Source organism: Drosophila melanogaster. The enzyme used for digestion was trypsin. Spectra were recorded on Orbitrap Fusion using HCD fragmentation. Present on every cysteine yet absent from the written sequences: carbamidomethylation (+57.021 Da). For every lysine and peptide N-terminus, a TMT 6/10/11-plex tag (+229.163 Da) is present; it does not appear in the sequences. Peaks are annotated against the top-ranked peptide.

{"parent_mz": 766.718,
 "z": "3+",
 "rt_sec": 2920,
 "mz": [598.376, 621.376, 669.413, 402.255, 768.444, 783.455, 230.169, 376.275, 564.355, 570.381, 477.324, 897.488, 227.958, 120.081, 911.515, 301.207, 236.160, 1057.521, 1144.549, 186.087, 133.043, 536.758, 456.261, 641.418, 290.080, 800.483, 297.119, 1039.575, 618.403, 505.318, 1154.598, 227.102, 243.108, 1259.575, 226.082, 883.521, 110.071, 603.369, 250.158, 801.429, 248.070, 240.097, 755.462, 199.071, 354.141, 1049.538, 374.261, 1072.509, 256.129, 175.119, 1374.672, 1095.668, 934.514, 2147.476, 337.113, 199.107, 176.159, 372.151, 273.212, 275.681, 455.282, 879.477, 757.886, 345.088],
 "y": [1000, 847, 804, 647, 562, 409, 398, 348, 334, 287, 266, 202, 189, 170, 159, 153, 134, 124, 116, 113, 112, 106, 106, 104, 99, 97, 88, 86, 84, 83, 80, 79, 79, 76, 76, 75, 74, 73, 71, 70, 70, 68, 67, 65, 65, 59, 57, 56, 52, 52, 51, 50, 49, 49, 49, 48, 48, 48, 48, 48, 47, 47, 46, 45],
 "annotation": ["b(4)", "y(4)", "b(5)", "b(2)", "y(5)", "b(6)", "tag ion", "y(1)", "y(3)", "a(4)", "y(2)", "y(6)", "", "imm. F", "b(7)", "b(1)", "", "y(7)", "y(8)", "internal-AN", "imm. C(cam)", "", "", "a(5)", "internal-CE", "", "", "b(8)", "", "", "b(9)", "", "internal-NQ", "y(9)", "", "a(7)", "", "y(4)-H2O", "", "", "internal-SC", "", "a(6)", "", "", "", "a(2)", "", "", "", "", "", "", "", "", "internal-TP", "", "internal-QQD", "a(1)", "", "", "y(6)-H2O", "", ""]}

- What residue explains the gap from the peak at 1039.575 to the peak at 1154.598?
  The difference is 115.023, which corresponds to aspartate (D), residue mass 115.027.

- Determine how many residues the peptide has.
  It contains 17 residues.

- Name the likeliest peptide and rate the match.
  ATPVANQQDSCEFGSTK - 0.99